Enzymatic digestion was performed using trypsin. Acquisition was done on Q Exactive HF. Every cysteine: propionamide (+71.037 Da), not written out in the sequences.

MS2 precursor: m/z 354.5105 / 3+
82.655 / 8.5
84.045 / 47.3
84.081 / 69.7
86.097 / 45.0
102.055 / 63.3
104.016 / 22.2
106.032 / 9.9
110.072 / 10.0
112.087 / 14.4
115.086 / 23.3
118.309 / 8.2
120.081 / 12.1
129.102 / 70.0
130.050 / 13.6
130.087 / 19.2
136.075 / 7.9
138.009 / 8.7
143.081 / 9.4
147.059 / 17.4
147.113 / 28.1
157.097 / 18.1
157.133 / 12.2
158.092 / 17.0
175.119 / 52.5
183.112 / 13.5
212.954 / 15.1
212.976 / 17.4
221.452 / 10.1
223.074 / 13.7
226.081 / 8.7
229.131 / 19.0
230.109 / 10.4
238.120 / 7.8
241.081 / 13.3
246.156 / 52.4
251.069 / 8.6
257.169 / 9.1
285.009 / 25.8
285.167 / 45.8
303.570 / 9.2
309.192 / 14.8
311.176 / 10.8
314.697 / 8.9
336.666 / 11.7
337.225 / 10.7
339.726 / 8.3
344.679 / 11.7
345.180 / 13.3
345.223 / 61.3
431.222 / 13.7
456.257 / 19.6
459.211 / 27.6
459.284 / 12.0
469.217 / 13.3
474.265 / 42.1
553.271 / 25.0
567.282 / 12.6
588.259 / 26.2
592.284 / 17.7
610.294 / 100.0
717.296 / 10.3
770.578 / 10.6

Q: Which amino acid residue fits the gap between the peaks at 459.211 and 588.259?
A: The spacing comes out at 129.048. That corresponds to glutamate (E), residue mass 129.043.

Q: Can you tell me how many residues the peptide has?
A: The peptide has 8 residues.

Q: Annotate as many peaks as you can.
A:
102.06,immonium E
345.22,y3
175.12,y1
246.16,y2
84.05,immonium E-H2O
285.17,b2
474.27,y4
459.21,b3
588.26,b4
456.26,y4-H2O
229.13,y2-NH3
158.09,y1-NH3
112.09,immonium R-NH3
431.22,a3
230.11,b3²⁺
717.30,b5
257.17,a2

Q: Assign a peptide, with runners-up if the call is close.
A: RQCEEVAR [very high]

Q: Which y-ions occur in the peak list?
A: y1, y2, y3 and y4.

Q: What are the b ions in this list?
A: b2, b3, b4 and b5.